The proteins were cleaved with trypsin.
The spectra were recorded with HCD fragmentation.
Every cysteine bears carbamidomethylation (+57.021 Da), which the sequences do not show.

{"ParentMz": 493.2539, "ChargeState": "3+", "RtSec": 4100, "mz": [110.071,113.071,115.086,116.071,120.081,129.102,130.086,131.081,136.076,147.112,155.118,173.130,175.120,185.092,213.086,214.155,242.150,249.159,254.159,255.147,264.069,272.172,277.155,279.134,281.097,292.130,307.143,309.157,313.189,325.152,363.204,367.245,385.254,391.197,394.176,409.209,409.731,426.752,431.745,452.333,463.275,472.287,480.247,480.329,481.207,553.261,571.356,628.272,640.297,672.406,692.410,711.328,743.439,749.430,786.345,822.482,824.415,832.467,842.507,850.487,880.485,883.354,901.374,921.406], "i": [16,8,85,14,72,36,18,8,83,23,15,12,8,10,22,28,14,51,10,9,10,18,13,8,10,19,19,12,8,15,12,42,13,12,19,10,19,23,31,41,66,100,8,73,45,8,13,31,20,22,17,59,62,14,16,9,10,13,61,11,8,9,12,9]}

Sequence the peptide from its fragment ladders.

At charge 3+, a precursor m/z of 493.2539 gives a neutral mass of 1476.740 Da.

The y series goes from the C-terminus, and its starting value is water plus a proton (19.018):
y1 147.112: +128.094 = K
y2 307.143: +160.031 = C(+57.02)
y3 394.176: +87.033 = S
y4 481.207: +87.031 = S
y5 628.272: +147.065 = F
y7 786.345: +158.073 = a gap that may be A + S, or G + T (this step gives no order)
y8 901.374: +115.029 = D
Step from the final y ion to the whole peptide (MH+): 576.37 = an unassigned stretch

b series, reading in from the N-terminus, initial value a proton (1.007):
b2 254.159: +253.152 = a gap that may be P + R (this step gives no order)
b3 367.245: +113.086 = L/I
b4 480.329: +113.084 = L/I
b6 692.410: +212.081 = a gap that may be D + P (this step gives no order)
b7 749.430: +57.020 = G
b8 850.487: +101.057 = T

b 480.329 plus y 901.374 differs from the neutral mass plus two protons by 97.05 = P

Together the steps give (253.152 Da)LLPDGTFSSCK, with each open stretch written as its mass. L = Leu or Ile.

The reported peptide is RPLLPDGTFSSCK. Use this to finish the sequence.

- RP: calculated 253.154, observed 253.152
Total: 1476.739 Da calculated, 1476.740 Da from the precursor.

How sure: firm, 99%
Peaks accounted for: 147.112: y1; 307.143: y2; 394.176: y3; 481.207: y4; 628.272: y5; 786.345: y7; 901.374: y8; 254.159: b2; 367.245: b3; 480.329: b4; 692.410: b6; 749.430: b7; 850.487: b8; 129.102: y1-18; 130.086: y1-17; 883.354: y8-18; 175.120: b3-18^2+; 832.467: b8-18; 452.333: a4; 822.482: a8; 120.081: F immonium
Probably co-isolated: YLASGSFDK, charge 2, m/z 494.24; its peaks: 277.155: b2; 409.209: y3; 553.261: y5; 640.297: y6; 711.328: y7; 824.415: y8